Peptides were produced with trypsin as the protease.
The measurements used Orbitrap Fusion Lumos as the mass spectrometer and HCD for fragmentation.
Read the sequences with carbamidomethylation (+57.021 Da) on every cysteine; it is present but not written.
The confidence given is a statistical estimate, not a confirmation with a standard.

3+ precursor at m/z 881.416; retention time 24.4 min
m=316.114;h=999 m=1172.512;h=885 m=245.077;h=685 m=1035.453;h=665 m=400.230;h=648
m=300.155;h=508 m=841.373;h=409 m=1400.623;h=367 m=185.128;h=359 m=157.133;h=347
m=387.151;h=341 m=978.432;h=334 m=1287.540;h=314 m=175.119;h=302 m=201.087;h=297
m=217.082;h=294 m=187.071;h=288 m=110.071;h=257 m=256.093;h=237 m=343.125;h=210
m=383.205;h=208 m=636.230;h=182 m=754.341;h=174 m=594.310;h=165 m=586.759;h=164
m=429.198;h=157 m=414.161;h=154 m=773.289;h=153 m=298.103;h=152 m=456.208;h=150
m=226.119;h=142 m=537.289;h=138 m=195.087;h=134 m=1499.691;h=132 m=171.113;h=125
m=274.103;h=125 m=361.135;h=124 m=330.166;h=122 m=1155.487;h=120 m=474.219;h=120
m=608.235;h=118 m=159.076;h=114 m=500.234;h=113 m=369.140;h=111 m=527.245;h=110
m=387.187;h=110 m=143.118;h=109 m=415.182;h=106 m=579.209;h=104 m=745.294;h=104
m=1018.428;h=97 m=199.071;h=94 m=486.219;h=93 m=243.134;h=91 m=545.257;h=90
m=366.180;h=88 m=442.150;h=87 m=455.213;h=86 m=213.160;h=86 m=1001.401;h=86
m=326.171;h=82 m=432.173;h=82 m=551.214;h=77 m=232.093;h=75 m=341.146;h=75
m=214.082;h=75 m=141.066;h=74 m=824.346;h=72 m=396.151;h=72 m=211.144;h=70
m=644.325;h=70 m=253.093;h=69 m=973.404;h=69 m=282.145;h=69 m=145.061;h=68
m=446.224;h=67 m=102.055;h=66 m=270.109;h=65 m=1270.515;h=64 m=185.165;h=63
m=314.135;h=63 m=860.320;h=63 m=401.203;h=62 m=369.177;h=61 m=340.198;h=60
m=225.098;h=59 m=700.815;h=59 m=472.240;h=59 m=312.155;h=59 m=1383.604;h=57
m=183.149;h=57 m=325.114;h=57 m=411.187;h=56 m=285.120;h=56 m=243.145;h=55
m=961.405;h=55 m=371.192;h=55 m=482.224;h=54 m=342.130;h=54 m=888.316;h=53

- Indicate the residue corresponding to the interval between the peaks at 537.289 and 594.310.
  It works out to 57.021, which fits glycine (G) (residue mass 57.021).

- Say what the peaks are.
  y1+ 175.119
y3+ 400.230
y4+ 537.289
y5+ 594.310
y6+ 754.341
y7+ 841.373
y8+ 978.432
y9+ 1035.453
y10+ 1172.512
y10++ 586.759
y11+ 1287.540
y12+ 1400.623
y12++ 700.815
y13+ 1499.691
b2+ 185.128
b3+ 300.155
b4+ 429.198
b5+ 500.234
y3-NH3+ 383.205
y7-NH3+ 824.346
y8-NH3+ 961.405
y9-NH3+ 1018.428
y10-NH3+ 1155.487
y11-NH3+ 1270.515
y12-NH3+ 1383.604
b3-H2O+ 282.145
b4-H2O+ 411.187
b5-H2O+ 482.224
a2+ 157.133
a4+ 401.203
a5+ 472.240
int AS-H2O 141.066
int AV-CO 143.118
int SG 145.061
int AS 159.076
int AV 171.113
int LV-CO 185.165
int AD 187.071
int HG 195.087
int SE-H2O 199.071
int EA 201.087
int LV 213.160
int SGS-H2O 214.082
int SE 217.082
int HS 225.098
int PQ 226.119
int SGS 232.093
int EL 243.134
int DE 245.077
int DH 253.093
int GSE-H2O 256.093
int GSE 274.103
int ADE-H2O 298.103
int SEL-H2O 312.155
int ADE 316.114
int SEL 330.166
int SGSE 361.135
int LDH 366.180
int EAVA 371.192
int ADEA 387.151
int GSEL 387.187
int DEAV 415.182
int GHSC 442.150
imm(E) 102.055
imm(H) 110.071

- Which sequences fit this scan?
  LADEAVASGSELVLDHGHSCGHPQR - 0.99

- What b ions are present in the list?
  b2, b3, b4 and b5.